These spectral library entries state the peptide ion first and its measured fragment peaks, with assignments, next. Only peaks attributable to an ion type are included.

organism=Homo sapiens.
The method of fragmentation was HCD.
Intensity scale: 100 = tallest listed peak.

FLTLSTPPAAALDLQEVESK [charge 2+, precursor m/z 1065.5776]
1655.852 / 9 (y(16)), 1569.818 / 12 (y(15) isotope), 1568.807 / 9 (y(15)), 1467.764 / 100 (y(14)), 1449.783 / 14 (y(14)-H2O)
1370.724 / 17 (y(13)), 1273.658 / 4 (y(12)), 1202.634 / 5 (y(11)), 1131.592 / 10 (y(10)), 947.465 / 5 (y(8))
832.442 / 4 (y(7)), 734.392 / 60 (y(14) 2+), 645.362 / 9 (b(6)-H2O), 475.293 / 4 (b(4)), 457.280 / 11 (b(4)-H2O)
362.208 / 14 (b(3)), 344.198 / 20 (b(3)-H2O), 261.160 / 10 (b(2)), 242.149 / 3 (internal LQ), 234.145 / 2 (y(2))
233.164 / 6 (a(2)), 215.139 / 5 (internal LT), 201.122 / 2 (internal LS)
Confidence: very high, 99%